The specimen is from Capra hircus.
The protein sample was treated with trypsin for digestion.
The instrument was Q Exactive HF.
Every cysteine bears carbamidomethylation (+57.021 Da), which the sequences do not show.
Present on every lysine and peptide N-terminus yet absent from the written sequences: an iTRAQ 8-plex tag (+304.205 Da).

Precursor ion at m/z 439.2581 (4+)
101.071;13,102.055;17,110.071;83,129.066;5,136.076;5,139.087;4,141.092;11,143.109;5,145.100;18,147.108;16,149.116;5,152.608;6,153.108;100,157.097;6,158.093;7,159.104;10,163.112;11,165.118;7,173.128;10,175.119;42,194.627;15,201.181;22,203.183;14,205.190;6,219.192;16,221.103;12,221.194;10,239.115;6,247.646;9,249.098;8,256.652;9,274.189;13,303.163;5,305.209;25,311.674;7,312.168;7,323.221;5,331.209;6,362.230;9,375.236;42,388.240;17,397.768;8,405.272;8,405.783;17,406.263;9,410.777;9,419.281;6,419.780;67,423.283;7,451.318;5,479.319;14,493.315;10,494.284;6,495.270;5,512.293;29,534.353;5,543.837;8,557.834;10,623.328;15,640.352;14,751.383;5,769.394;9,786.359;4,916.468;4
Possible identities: {"TKFEQHTVR": "high, 99%"}
PTMs: only the fixed ones; Chemical formula: C64[13C]14H128N22[15N]2O21; Mass error: -3.6 ppm; Intensity explained: 50%; Backbone bonds with an ion: 8 of 8; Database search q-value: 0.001; Observed mass: 1753.003 Da
Fragment annotation: 101.071 immonium Q; 102.055 immonium E; 110.071 immonium H; 158.093 y(1)-NH3; 175.119 y(1); 221.103 internal HT-H2O; 239.115 internal HT; 247.646 y(4)-H2O++; 256.652 y(4)++; 274.189 y(2); 311.674 y(5)-H2O++; 312.168 y(5)-NH3++; 375.236 y(3); 406.263 b(1); 410.777 b(2)-H2O++; 419.780 b(2)++; 493.315 b(3)++; 494.284 b(7)+++; 495.270 y(4)-NH3; 512.293 y(4); 557.834 b(4)++; 623.328 y(5)-NH3; 640.352 y(5); 751.383 y(6)-H2O; 769.394 y(6); 916.468 y(7)